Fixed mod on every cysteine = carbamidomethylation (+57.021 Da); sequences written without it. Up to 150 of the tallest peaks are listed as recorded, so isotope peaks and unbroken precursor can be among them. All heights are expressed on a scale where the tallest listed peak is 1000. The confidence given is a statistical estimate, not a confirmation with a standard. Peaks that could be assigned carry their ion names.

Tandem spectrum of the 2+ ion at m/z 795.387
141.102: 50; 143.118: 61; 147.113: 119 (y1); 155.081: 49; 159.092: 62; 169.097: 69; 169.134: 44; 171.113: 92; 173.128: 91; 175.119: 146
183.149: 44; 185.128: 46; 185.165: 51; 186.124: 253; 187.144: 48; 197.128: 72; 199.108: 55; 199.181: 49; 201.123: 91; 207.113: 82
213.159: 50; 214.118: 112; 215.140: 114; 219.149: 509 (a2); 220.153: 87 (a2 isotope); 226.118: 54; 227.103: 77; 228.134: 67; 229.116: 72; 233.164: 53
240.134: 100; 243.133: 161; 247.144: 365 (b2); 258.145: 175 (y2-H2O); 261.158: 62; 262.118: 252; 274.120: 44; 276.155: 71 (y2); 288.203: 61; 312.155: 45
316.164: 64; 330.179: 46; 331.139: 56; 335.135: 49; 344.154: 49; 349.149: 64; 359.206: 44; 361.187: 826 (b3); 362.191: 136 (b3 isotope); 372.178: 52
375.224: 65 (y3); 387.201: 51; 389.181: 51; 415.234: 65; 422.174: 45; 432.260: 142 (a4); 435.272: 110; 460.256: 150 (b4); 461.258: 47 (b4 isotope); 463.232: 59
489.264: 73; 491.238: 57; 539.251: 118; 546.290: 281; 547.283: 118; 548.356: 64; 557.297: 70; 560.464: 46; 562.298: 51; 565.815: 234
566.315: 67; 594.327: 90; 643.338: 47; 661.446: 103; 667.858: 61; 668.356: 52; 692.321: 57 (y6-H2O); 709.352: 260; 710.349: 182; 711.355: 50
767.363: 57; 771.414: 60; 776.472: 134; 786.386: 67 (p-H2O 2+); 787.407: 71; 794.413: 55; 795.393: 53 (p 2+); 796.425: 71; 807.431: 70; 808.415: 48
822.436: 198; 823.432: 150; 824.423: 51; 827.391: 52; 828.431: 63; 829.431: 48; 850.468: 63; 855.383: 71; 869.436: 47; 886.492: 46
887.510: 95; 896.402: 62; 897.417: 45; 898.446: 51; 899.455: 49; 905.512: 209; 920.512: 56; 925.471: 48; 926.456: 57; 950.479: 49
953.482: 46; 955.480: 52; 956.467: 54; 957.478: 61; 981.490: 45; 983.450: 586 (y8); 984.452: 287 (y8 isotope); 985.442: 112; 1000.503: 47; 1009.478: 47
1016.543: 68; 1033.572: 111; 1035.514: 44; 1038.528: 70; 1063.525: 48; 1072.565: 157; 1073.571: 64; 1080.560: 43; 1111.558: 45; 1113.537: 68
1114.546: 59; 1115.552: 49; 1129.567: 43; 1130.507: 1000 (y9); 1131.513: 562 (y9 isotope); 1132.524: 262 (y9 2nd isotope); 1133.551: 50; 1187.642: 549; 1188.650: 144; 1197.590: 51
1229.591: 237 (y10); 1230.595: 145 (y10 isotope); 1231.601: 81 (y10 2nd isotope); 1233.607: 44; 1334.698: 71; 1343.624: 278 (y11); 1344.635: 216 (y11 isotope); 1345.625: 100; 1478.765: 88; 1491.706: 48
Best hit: VFNVFCLYGN(+0.98)VEK
Posterior probability: 0.99
Mods: deamidation on N10; Neutral mass: 1588.759 Da

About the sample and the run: The sample is from Homo sapiens. Sample conditions: strain: NB4; material: cells; medium: RPMI-1640; method: label-free nanoLC-MS/MS, Q Exactive, Top10 HCD. Enzymatic digestion was performed using trypsin. Fragmentation: HCD.